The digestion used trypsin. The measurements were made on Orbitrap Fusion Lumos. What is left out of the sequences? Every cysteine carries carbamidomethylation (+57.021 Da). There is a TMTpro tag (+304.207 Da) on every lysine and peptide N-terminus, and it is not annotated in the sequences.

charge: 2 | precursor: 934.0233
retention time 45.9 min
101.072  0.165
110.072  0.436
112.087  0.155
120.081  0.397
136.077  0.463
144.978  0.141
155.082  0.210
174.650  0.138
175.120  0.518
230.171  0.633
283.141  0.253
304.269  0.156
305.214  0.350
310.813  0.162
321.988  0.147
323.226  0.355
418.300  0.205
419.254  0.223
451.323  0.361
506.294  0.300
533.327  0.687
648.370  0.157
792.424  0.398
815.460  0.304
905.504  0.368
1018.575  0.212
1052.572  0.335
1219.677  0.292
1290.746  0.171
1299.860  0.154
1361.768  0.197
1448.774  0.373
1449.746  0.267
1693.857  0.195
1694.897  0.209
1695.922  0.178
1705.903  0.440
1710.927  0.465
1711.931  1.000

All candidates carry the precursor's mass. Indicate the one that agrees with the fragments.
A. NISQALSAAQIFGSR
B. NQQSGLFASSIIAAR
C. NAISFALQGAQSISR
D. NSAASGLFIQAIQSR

Result: D, NSAASGLFIQAIQSR. How many b and y ions match? 4 for A, 3 for B, 3 for C and 11 for D.

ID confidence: 0.99
Explained peaks: 101.072 immonium Q, 112.087 immonium R-NH3, 120.081 immonium F, 175.120 y1, 305.214 tag ion, 419.254 b1, 506.294 b2, 648.370 b4, 792.424 b6, 815.460 y7, 905.504 b7, 1052.572 b8, 1219.677 y11, 1361.768 y13, 1448.774 y14